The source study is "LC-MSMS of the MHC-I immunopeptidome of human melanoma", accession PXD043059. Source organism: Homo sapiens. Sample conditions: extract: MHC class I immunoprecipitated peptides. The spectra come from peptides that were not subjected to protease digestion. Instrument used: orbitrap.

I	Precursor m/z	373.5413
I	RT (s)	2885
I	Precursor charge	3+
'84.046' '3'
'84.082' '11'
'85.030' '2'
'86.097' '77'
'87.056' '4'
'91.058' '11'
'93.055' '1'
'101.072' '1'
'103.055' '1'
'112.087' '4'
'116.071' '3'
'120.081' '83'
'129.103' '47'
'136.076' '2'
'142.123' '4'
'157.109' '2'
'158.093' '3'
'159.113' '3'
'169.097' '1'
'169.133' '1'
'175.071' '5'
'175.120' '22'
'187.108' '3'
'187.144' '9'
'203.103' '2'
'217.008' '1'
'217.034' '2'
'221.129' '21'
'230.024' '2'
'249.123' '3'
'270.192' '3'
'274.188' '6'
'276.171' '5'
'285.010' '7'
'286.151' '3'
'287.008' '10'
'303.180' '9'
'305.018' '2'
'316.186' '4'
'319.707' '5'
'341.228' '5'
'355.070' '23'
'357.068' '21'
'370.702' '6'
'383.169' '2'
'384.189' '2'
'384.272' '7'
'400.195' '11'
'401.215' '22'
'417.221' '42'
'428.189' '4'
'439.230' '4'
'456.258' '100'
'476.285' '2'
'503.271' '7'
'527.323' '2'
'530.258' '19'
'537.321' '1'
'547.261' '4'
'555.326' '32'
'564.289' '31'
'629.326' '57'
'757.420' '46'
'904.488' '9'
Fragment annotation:
ion	m/z
b4	456.258
imm. F	120.081
imm. L/I	86.097
y3	417.221
b5	555.326
y4	564.289
y1	175.120
y3-17	400.195
y2	303.180
b3	341.228
b4-17	439.230
y4-17	547.261
imm. N	87.056
imm. R-17	112.087
imm. Q-17	84.046
b2	270.192
y2-17	286.151
y1-17	158.093
y1-18	157.109
imm. Q	101.072
b5-18	537.321
Possible identities:
  RLADVFNQR (confident, 99%)
Modified residues: none
Molecular formula: C48H79N17O14
Precursor error: +2.5 ppm
Matched intensity: 52%
Organism: Homo sapiens
Precursor neutral mass: 1117.602 Da
Residues whose order the peaks leave open: R1-L2